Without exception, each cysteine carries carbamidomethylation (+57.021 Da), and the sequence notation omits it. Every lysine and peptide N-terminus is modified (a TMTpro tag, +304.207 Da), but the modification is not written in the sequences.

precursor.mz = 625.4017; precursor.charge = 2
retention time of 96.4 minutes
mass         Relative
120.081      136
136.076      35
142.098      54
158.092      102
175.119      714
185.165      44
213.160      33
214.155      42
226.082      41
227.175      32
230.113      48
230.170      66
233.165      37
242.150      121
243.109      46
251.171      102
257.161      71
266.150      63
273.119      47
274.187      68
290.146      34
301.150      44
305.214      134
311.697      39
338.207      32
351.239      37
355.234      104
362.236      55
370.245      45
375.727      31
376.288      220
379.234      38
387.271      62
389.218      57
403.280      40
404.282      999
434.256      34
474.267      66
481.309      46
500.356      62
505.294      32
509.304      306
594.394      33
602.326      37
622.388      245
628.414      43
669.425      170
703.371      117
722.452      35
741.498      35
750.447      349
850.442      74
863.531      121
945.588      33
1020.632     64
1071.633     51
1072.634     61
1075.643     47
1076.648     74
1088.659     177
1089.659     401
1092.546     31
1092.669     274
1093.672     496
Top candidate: GFIQLLVR
Match confidence: 0.99
Mass error: +0.8 ppm
Source protein: Cytosolic 10-formyltetrahydrofolate dehydrogenase (Aldh1l1, P28037)
Neutral mass: 1248.789 Da
Residues the ladder does not order: none
Identified fragments: 175.119 (y(1)), 274.187 (y(2)), 387.271 (y(3)), 500.356 (y(4)), 628.414 (y(5)), 741.498 (y(6)), 362.236 (b(1)), 509.304 (b(2)), 622.388 (b(3)), 750.447 (b(4)), 863.531 (b(5)), 158.092 (y(1)-NH3), 257.161 (y(2)-NH3), 370.245 (y(3)-NH3), 481.309 (a(2)), 594.394 (a(3)), 722.452 (a(4)), 355.234 (internal IQL), 389.218 (internal FIQ), 120.081 (immonium F), 305.214 (whole tag)
Looks chimeric with: VPPAINQFTQALDR/3 at m/z 625.35, with 290.146 (y(2)), 474.267 (y(4)), 602.326 (y(5)), 669.425 (b(4)), 703.371 (y(6)), 850.442 (y(7)), 1092.546 (y(9))

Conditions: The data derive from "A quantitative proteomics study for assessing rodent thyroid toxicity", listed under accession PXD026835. The material is from Rattus norvegicus. Sample details: strain: Wistar (RjHan:WI), male; material: liver; fraction: 1. Enzyme: trypsin. Spectra were recorded on Q Exactive HF using HCD fragmentation.